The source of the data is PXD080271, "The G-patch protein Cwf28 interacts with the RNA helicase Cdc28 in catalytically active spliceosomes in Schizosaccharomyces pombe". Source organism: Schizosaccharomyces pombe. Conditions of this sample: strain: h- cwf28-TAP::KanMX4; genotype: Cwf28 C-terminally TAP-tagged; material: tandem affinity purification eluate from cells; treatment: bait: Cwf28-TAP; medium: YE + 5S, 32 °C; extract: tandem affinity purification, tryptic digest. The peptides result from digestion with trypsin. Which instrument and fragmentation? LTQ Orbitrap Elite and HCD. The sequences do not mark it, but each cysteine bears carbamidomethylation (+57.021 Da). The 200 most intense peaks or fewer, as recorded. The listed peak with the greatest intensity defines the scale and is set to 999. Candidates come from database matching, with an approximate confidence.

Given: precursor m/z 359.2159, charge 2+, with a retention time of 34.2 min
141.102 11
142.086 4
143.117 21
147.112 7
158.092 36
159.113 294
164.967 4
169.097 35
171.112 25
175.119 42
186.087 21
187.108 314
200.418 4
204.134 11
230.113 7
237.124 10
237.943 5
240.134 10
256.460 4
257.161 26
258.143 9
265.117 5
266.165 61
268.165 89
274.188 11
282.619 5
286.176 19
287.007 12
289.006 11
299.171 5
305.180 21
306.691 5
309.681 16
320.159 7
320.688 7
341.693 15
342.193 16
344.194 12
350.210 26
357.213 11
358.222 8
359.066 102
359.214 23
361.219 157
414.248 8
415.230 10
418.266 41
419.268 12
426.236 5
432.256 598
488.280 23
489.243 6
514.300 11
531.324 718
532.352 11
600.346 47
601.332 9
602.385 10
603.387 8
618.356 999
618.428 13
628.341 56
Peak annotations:
- y1, 175.12
- y2, 274.19
- y3, 361.22
- y4, 432.26
- y5, 531.32
- y5 2+, 266.17
- y6, 618.36
- y6 2+, 309.68
- b2, 187.11
- b3, 286.18
- b4, 357.21
- y1-NH3, 158.09
- y2-NH3, 257.16
- y3-NH3, 344.19
- y4-H2O, 414.25
- y4-NH3, 415.23
- y5-NH3, 514.30
- y6-H2O, 600.35
- y6-NH3, 601.33
- b2-H2O, 169.10
- b3-H2O, 268.17
- b5-H2O, 426.24
- a2, 159.11
- precursor-H2O 2+, 350.21
- precursor 2+, 359.21
- int. VA-CO, 143.12
- int. VA, 171.11
- int. SVA-H2O, 240.13
- int. SVA, 258.14
Rank 1: VSVASVR
Conf.: firm, 99%
Formula: C30H56N10O10 | Error: -1.2 ppm | Backbone bonds with an ion: 6 of 6 | Protein match: Large ribosomal subunit protein uL1B (rpl101, O74836) | Protein positions: 4-10 | Protein's organism: Schizosaccharomyces pombe | Precursor neutral mass: 716.417 Da | Residues whose order the peaks leave open: none